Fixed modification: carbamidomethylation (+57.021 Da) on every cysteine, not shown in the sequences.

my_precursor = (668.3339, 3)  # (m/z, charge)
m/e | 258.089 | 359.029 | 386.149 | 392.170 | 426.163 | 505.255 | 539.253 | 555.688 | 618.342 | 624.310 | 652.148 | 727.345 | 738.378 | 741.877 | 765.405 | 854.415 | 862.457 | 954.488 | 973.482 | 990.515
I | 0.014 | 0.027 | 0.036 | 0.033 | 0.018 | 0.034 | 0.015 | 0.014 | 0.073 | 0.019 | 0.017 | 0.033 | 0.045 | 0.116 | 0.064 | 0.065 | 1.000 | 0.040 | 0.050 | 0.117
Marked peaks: y3 = 392.17, y4 = 505.26, y5 = 618.34, y6 = 765.41, y7 = 862.46, y8 = 990.52, y8-NH3 = 973.48, b4-NH3 = 426.16, b7-H2O = 738.38, int(PC) = 258.09, int(PCQ) = 386.15
What it could be: {"QAQDLLSPCQPFLLGCR": "probable, 90%"}
PTMs: only the fixed ones | Elemental formula: C86H139N25O26S2 | Calculated monoisotopic mass: 2001.9765 Da | Cleavages seen: 6 of 16 | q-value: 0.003 | Measured neutral mass: 2001.980 Da | Residues the ladder does not order: Q1-C9, G15-R17

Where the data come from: Proteins were digested with trypsin. Acquisition instrument: Q Exactive.